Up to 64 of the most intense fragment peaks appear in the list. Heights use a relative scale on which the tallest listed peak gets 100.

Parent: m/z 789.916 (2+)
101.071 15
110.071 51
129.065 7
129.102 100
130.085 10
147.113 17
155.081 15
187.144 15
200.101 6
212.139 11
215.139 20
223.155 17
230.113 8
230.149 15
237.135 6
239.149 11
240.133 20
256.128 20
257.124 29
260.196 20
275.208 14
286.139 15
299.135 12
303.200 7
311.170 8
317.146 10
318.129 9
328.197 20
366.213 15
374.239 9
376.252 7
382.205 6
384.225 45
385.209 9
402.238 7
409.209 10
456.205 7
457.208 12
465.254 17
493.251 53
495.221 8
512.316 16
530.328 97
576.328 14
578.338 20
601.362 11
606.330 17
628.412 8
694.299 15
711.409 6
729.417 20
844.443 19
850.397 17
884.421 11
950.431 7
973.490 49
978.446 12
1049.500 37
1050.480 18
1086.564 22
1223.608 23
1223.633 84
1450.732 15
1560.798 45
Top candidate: GAAGVHIEDQAPGTKK - 0.99
Modified residues: none; Monoisotopic mass: 1577.8162 Da; Share of listed intensity explained: 64%; Cleavages seen: 13 of 15; Protein match: Isocitrate lyase (DASC09_003340, A0AAV5QE71); Protein positions: 194-209; Measured neutral mass: 1577.817 Da; Residues whose order the peaks leave open: G1-A2, P12-G13
Explained peaks:
| m/z | ion |
|---|---|
| 129.102 | y1-H2O |
| 530.328 | y5 |
| 1223.633 | y11 |
| 493.251 | b6 |
| 110.071 | H immonium |
| 973.490 | y9 |
| 1049.500 | b11 |
| 257.124 | b4 |
| 1086.564 | y10 |
| 578.338 | a7 |
| 256.128 | int(PGT) |
| 729.417 | y7 |
| 844.443 | y8 |
| 147.113 | y1 |
| 606.330 | b7 |
| 465.254 | a6 |
| 850.397 | b9 |
| 512.316 | y5-H2O |
| 230.149 | int(TK) |
| 155.081 | int(PG) |
| 1450.732 | y14 |
| 101.071 | a2 |
| 275.208 | y2 |
| 978.446 | b10 |
| 601.362 | y6 |
| 212.139 | int(TK-H2O) |
| 130.085 | y1-NH3 |
| 129.065 | b2 |
| 376.252 | y3 |
| 711.409 | y7-H2O |
| 237.135 | int(VH) |
| 200.101 | b3 |

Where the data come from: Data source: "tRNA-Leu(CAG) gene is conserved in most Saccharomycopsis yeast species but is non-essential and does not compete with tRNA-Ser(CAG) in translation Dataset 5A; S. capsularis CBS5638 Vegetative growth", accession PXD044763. The sample was obtained from Saccharomycopsis capsularis. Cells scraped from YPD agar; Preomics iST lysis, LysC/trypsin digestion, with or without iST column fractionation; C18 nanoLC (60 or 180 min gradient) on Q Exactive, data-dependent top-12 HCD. Digestion was done with trypsin. The spectra were recorded on Q Exactive. Note that fragments of known charge are reported as if singly charged.